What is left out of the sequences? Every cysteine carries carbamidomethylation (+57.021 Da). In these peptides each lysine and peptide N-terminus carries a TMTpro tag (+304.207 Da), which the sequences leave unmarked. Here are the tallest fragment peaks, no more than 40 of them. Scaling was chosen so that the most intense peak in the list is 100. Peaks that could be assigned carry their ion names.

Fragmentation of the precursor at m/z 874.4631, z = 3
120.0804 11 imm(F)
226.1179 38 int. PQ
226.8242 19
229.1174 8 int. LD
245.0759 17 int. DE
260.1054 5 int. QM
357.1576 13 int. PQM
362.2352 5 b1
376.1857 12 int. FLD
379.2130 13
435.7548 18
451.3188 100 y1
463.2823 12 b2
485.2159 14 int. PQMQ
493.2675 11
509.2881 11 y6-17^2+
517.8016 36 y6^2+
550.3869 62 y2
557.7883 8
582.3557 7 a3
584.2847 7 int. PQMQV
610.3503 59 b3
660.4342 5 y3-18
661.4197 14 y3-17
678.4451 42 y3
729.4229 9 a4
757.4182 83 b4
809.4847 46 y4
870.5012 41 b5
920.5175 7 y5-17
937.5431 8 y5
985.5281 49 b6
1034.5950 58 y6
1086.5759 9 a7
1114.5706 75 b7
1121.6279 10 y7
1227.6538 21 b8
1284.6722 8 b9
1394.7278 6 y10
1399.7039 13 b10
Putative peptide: GTFFLDEIGDTSPQMQVK
Chance of being right: 99%
Could also be: none
Chemical formula: C105[13C]14H187N23[15N]4O36S | Theoretical neutral mass: 2620.3704 Da | Precursor mass error: -1.1 ppm | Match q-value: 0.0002 | Protein match: Nitrogen fixation specific regulatory protein NifA (nifA, Q6MRD2) | Position in protein: 312-329 | Protein's organism: Bdellovibrio bacteriovorus | Observed mass: 2620.367 Da | Order taken from the database: none

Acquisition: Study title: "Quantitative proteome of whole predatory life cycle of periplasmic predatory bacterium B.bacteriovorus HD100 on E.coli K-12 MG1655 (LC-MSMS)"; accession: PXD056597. The analysed material came from Bdellovibrio bacteriovorus HD100. Sample details: strain: HD100 and K-12 MG1655; material: cell pellet; genotype: wild type; medium: Ca/HEPES buffer. Cleaved with trypsin. Spectra from Orbitrap Fusion Lumos.